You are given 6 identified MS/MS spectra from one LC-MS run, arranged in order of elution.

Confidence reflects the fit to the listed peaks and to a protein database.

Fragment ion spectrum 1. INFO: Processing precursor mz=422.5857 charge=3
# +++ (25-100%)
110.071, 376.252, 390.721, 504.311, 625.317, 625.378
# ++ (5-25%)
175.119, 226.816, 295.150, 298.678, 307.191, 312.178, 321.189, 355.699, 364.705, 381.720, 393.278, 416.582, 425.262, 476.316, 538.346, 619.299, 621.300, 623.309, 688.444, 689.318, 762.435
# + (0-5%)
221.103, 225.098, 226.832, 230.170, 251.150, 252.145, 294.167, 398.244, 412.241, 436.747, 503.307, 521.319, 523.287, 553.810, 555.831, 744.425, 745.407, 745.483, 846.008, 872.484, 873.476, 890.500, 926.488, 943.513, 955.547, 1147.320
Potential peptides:
- (+304.21)-AQHSLIHR (confidence 0.99)
Modified residues: a TMTpro tag on the N-terminus
Fragment matches:
m/z 504.311: b2
m/z 110.071: immonium H
m/z 625.378: y5
m/z 376.252: b1
m/z 175.119: y1
m/z 538.346: y4
m/z 425.262: y3
m/z 364.705: b4++
m/z 355.699: b4-H2O++
m/z 321.189: b3++
m/z 312.178: y2
m/z 295.150: y2-NH3
m/z 416.582: p-H2O+++
m/z 762.435: y6
m/z 476.316: a2
m/z 381.720: y6++
m/z 744.425: y6-H2O
m/z 412.241: b5-H2O++
m/z 436.747: y7-H2O++
m/z 521.319: y4-NH3
m/z 890.500: y7
m/z 251.150: int. IH
m/z 872.484: y7-H2O
m/z 225.098: int. HS
m/z 873.476: y7-NH3
m/z 745.407: y6-NH3
m/z 294.167: y2-H2O

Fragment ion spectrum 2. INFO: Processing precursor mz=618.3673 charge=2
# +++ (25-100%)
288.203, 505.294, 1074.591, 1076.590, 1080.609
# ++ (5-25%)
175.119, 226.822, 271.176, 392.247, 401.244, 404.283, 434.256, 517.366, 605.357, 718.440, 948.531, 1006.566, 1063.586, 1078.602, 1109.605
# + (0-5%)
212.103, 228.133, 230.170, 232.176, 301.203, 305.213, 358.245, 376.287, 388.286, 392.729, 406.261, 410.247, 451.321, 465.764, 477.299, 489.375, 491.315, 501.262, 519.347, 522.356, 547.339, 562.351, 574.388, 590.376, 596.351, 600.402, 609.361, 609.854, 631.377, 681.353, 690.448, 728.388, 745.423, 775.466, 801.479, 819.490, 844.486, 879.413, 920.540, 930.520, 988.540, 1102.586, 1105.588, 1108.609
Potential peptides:
- (+304.21)-SVNITELR (confidence 0.99)
Modified residues: a TMTpro tag on the N-terminus
Fragment matches:
m/z 288.203: y2
m/z 605.357: b3
m/z 175.119: y1
m/z 948.531: b6
m/z 718.440: b4
m/z 392.247: b1
m/z 271.176: y2-NH3
m/z 819.490: b5
m/z 305.213: whole tag
m/z 491.315: b2
m/z 844.486: y7
m/z 609.361: p-H2O++
m/z 930.520: b6-H2O
m/z 690.448: a4
m/z 745.423: y6
m/z 728.388: y6-NH3
m/z 801.479: b5-H2O
m/z 920.540: a6
m/z 631.377: y5
m/z 609.854: p-NH3++
m/z 501.262: y4-NH3

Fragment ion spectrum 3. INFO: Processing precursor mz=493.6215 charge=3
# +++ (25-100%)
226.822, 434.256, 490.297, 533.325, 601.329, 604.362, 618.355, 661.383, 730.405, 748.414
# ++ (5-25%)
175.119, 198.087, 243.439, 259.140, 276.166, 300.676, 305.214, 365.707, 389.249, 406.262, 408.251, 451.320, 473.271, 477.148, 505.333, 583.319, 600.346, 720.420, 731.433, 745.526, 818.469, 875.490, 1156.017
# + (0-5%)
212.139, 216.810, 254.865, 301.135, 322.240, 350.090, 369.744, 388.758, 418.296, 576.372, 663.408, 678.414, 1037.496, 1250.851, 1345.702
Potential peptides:
- (+304.21)-EVAGSIQTLTR (confidence 0.99)
Modified residues: a TMTpro tag on the N-terminus
Fragment matches:
m/z 618.355: y5
m/z 533.325: b2
m/z 490.297: y4
m/z 434.256: b1
m/z 748.414: b5
m/z 661.383: b4
m/z 730.405: b5-H2O
m/z 604.362: b3
m/z 601.329: y5-NH3
m/z 600.346: y5-H2O
m/z 389.249: y3
m/z 875.490: y8
m/z 276.166: y2
m/z 720.420: a5
m/z 175.119: y1
m/z 731.433: y6
m/z 300.676: y5-H2O++
m/z 259.140: y2-NH3
m/z 505.333: a2
m/z 818.469: y7
m/z 406.262: a1
m/z 305.214: whole tag
m/z 473.271: y4-NH3

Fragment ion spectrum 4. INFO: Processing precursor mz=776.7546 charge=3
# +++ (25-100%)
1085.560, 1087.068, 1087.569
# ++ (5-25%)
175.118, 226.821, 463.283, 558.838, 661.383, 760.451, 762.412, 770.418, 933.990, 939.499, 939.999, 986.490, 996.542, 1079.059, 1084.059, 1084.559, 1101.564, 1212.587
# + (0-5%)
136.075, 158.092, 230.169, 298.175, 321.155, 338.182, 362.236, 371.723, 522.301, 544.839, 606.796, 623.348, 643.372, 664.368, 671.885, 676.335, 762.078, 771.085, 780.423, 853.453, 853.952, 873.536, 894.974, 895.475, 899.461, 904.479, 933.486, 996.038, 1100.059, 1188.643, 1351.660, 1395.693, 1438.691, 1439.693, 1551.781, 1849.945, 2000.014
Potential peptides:
- (+304.21)-GTPTVISRPESEFTAIYR (confidence 0.99)
Modified residues: a TMTpro tag on the N-terminus
Fragment matches:
m/z 1212.587: y10
m/z 939.999: b15++ 13C
m/z 175.118: y1
m/z 760.451: b5
m/z 939.499: b15++
m/z 996.542: b16++ 13C
m/z 558.838: b8++
m/z 661.383: b4
m/z 770.418: y6
m/z 463.283: b2
m/z 986.490: y8
m/z 771.085: p-NH3+++
m/z 321.155: y2-NH3
m/z 996.038: b16++
m/z 1439.693: y12-NH3 13C
m/z 933.486: y16++
m/z 1438.691: y12-NH3
m/z 853.952: b13++ 13C
m/z 643.372: b4-H2O
m/z 1551.781: y13-NH3
m/z 338.182: y2
m/z 671.885: b10++
m/z 853.453: b13++
m/z 895.475: b14-H2O++ 13C
m/z 606.796: y10++
m/z 362.236: b1
m/z 136.075: immonium Y
m/z 158.092: y1-NH3
m/z 676.335: y11-NH3++
m/z 623.348: y5
m/z 873.536: b6
m/z 894.974: b14-H2O++
m/z 522.301: y4
m/z 899.461: y7
m/z 1351.660: y11-NH3
m/z 298.175: int. PTV

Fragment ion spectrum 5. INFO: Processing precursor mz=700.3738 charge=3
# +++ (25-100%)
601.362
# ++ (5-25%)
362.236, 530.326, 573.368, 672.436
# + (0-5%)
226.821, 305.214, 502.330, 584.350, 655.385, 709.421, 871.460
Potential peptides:
- (+304.21)-YIAGVGAEYTDAPALQR (confidence 0.90)
Modified residues: a TMTpro tag on the N-terminus
Fragment matches:
m/z 709.421: b4
m/z 305.214: whole tag
m/z 655.385: y6
m/z 584.350: y5
m/z 871.460: y8

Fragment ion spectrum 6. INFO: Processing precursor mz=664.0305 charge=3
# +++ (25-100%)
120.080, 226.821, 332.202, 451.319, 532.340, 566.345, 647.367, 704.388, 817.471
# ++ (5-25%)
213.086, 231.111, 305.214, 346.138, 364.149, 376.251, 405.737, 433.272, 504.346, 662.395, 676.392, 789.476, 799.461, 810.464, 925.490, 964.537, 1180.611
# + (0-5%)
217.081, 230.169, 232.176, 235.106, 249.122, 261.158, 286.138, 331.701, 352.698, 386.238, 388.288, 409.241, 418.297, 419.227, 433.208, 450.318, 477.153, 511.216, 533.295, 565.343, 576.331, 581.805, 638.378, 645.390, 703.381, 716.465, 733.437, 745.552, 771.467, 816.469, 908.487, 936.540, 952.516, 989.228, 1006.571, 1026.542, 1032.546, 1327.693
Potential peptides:
- (+304.21)-AGVDGLFTDFPDK(+304.21) (confidence 0.99)
Modified residues: a TMTpro tag on the N-terminus and a TMTpro tag on K13
Fragment matches:
m/z 817.471: b6
m/z 704.388: b5
m/z 120.080: immonium F
m/z 332.202: y3++
m/z 451.319: y1
m/z 566.345: y2
m/z 532.340: b3
m/z 647.367: b4
m/z 1180.611: b9
m/z 789.476: a6
m/z 964.537: b7
m/z 376.251: b1
m/z 810.464: y4
m/z 433.272: b2
m/z 346.138: int. FTD-H2O
m/z 364.149: int. FTD
m/z 405.737: y4++
m/z 504.346: a3
m/z 231.111: int. FT-H2O
m/z 925.490: y5
m/z 305.214: whole tag
m/z 213.086: int. PD
m/z 676.392: a5
m/z 799.461: b6-H2O
m/z 249.122: int. FT
m/z 217.081: int. TD
m/z 1026.542: y6
m/z 1327.693: b10
m/z 286.138: int. DGL
m/z 645.390: y3-H2O
m/z 511.216: int. FTDF
m/z 433.208: int. DGLF
m/z 261.158: int. LF
m/z 936.540: a7
m/z 419.227: int. GLFT

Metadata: Protein digestion was performed with trypsin. What were the spectra measured on? Orbitrap Fusion Lumos.